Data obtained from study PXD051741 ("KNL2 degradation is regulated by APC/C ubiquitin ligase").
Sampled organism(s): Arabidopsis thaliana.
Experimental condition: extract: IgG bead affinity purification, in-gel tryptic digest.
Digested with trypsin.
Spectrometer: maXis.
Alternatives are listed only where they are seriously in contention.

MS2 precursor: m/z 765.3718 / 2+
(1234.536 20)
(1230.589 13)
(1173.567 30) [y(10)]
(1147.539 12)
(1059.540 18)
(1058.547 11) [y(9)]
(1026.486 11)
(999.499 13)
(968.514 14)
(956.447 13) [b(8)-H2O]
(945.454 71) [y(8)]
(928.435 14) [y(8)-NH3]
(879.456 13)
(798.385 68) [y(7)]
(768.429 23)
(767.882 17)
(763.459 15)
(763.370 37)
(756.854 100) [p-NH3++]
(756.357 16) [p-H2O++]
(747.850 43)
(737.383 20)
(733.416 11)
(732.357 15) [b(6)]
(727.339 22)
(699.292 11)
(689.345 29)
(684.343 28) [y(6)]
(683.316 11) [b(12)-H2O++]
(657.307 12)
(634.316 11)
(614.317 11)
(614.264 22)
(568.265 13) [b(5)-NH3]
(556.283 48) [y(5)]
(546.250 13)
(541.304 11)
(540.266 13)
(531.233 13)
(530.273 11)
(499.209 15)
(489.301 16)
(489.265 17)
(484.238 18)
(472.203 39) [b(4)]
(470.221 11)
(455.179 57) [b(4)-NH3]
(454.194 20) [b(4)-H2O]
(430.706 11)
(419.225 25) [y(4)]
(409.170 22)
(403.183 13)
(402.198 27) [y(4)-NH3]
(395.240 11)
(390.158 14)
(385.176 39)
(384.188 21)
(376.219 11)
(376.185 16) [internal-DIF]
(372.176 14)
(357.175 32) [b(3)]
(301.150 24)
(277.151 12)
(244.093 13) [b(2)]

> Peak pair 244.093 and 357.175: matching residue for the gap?
For a gap of 113.082, the match is leucine or isoleucine (L/I), with residue mass 113.084.

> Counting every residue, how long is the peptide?
The peptide has 13 residues.

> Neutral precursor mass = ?
Using (m/z − 1.00728) × 2, the mass is 1528.729 Da.

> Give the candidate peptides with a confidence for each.
QDLDIFNQHSQGK
Est. probability: 99%
Not ruled out: none found

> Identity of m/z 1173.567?
Ion y(10) is the peak at m/z 1173.567: the last 10 residues (DIFNQHSQGK), charge 1+.